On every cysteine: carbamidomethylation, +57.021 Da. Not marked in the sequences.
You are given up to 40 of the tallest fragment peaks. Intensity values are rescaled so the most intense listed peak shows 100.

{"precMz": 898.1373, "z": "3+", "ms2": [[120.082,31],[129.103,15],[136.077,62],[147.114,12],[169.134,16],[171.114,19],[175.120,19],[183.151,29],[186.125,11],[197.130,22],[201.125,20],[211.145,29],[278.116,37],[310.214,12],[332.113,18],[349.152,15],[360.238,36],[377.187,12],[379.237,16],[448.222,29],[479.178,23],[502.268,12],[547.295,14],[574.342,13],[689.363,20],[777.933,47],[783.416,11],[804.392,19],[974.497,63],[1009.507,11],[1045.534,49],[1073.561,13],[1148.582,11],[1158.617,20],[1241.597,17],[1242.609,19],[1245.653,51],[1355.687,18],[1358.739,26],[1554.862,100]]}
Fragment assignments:
m/z 120.08: imm F
m/z 136.08: imm Y
m/z 169.13: PV-CO internal
m/z 171.11: b2
m/z 175.12: y1
m/z 183.15: IP-CO internal
m/z 186.13: GK internal
m/z 197.13: PV internal
m/z 201.13: IS internal
m/z 211.15: IP internal
m/z 278.12: YN internal
m/z 310.21: IPV internal
m/z 332.11: SDE internal
m/z 349.15: AYN internal
m/z 360.24: y3
m/z 377.19: YNV internal
m/z 448.22: b4
m/z 479.18: FSDE internal
m/z 547.30: b5
m/z 689.36: y6
m/z 777.93: y15++
m/z 804.39: y7
m/z 974.50: y9
m/z 1045.53: y10
m/z 1073.56: y20++
m/z 1158.62: y11
m/z 1245.65: y12
m/z 1358.74: y13
m/z 1554.86: y15
ID: VAYNVFSDEIPVISLAGIDDVDGKR (99%)
Theoretical neutral mass: 2691.3756 Da | Explained intensity: 85% | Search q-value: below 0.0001 | Measured neutral mass: 2691.390 Da | Stretches of unproven order: V1-A2, Y3-N4, F6-I10, P11-V12, G17-I18, D20-D22, G23-K24

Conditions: Species of origin: Arabidopsis thaliana. Experimental condition: strain: Col-0; genotype: wild type; material: seedlings (cotyledons); treatment: lincomycin; time: 6 days after sowing; extract: soluble protein fraction. Digestion protease: trypsin. The instrument was Q Exactive.